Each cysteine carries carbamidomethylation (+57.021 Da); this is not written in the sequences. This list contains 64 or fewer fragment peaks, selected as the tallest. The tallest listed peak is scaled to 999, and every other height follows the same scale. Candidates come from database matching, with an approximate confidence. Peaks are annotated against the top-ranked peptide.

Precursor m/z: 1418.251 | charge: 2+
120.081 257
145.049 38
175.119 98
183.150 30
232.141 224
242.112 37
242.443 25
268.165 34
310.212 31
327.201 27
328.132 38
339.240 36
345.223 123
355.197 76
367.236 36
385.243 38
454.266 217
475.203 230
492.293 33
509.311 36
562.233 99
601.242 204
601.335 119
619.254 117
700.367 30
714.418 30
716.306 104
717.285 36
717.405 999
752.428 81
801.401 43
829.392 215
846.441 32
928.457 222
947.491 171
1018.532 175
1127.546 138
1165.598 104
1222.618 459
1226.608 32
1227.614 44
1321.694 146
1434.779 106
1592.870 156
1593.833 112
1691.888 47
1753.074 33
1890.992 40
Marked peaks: y1+ = 175.119, y2+ = 232.141, y3+ = 345.223, y4+ = 492.293, y6+ = 717.405, y7+ = 846.441, y8+ = 947.491, y9+ = 1018.532, y10+ = 1165.598, y11+ = 1222.618, y12+ = 1321.694, y13+ = 1434.779, y15+ = 1592.870, y16+ = 1691.888, y18+ = 1890.992, y6-NH3+ = 700.367, b11-NH3+ = 1127.546, b12-NH3+ = 1226.608, SGP internal = 242.112, GPL internal = 268.165, PLV internal = 310.212, SGPL internal = 355.197, GPLV internal = 367.236, PLVQA internal = 509.311, immonium F = 120.081, b12-NH3+ iso1 = 1227.614
Matches:
* CALFSGPLVQAVSALVGFATEPQFLGR (very high)
Theoretical neutral mass: 2834.4789 Da | Bonds covered: 15 of 26 | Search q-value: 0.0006 | Organism: Homo sapiens | Measured neutral mass: 2834.487 Da | Residues the ladder does not order: C1-V9, Q10-A11, S13-A14, P22-Q23

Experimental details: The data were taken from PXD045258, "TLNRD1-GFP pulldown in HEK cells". This sample is of Homo sapiens origin. Recorded for this sample: strain: HEK293T; material: cell lysate; genotype: transient expression of GFP-TLNRD1; treatment: GFP-TLNRD1 bait; medium: DMEM with 10% fetal bovine serum; extract: GFP-Trap pulldown. Peptides were produced with trypsin as the protease. MS2 spectra: HCD, acquired on Orbitrap Fusion Lumos.